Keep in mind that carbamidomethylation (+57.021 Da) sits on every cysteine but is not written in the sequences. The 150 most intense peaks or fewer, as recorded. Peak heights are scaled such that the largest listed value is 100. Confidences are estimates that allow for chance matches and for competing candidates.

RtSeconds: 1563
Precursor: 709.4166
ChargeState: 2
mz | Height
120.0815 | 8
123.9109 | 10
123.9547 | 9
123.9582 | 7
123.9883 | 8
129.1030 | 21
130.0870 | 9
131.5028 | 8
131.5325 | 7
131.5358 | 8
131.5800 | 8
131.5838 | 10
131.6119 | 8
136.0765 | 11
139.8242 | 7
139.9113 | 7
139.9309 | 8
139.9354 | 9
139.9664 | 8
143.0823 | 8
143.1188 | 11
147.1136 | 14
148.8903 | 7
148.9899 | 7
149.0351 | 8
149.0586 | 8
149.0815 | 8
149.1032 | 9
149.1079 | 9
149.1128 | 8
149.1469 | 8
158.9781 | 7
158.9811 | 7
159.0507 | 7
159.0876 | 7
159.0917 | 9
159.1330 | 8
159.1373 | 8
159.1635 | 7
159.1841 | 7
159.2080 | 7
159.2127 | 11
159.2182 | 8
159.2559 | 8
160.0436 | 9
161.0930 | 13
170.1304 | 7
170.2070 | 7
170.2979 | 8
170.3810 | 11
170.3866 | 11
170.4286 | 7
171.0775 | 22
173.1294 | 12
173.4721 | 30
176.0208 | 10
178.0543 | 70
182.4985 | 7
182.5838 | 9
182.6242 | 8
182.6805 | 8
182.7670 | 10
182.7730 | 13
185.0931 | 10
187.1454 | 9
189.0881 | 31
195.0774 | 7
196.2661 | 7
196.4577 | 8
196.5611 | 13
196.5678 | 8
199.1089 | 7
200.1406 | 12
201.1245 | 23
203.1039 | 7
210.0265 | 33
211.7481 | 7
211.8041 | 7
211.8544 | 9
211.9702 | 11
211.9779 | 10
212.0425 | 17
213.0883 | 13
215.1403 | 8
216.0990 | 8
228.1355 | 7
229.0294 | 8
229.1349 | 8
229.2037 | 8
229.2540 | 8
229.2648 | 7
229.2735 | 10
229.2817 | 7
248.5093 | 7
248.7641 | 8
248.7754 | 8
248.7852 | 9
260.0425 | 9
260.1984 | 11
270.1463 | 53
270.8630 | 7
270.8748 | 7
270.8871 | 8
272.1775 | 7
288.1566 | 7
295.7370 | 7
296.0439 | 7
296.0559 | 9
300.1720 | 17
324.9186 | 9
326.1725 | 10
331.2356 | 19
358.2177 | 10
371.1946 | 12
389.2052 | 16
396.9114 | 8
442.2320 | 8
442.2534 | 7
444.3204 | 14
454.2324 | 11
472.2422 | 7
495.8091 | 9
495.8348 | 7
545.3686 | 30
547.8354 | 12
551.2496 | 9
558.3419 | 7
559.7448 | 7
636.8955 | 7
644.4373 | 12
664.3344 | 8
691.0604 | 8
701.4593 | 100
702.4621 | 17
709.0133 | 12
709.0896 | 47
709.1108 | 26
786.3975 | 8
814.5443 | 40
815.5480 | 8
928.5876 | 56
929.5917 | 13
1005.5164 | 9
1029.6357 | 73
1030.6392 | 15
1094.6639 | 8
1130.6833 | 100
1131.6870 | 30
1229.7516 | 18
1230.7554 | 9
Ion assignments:
* 147.1136 = y1
* 260.1984 = y2
* 331.2356 = y3
* 444.3204 = y4
* 545.3686 = y5
* 644.4373 = y6
* 701.4593 = y7
* 814.5443 = y8
* 928.5876 = y9
* 1029.6357 = y10
* 1130.6833 = y11
* 1229.7516 = y12
* 189.0881 = b2
* 288.1566 = b3
* 389.2052 = b4
* 129.1030 = y1-H2O
* 130.0870 = y1-NH3
* 171.0775 = b2-H2O
* 270.1463 = b3-H2O
* 371.1946 = b4-H2O
* 472.2422 = b5-H2O
* 161.0930 = a2
* 173.1294 = int. TV-CO
* 185.0931 = int. TT-H2O
* 187.1454 = int. TL-CO
* 200.1406 = int. NL-CO
* 201.1245 = int. TV
* 203.1039 = int. TT
* 215.1403 = int. TL
* 216.0990 = int. TN
* 228.1355 = int. NL
* 702.4621 = y7 M+1
* 815.5480 = y8 M+1
* 929.5917 = y9 M+1
* 1030.6392 = y10 M+1
* 1131.6870 = y11 M+1
* 1230.7554 = y12 M+1
Best match: STVTTNLGVTLALK (99%)
Theoretical neutral mass: 1416.8188 Da; Error: -0.1 ppm; Cleavages seen: 12 of 13; Precursor neutral mass: 1416.819 Da; Residues the ladder does not order: S1-T2

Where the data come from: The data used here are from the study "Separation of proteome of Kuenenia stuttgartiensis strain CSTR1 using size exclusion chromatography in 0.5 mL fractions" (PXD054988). Origin (species): Candidatus Kuenenia stuttgartensis. Experimental condition: run type: fraction series; strain: CSTR1; material: cell extract; extract: size exclusion fraction F18 (0.5 mL); fraction: F18. The digest was prepared with trypsin. The instrument in this experiment was Orbitrap Fusion; ions were fragmented by HCD.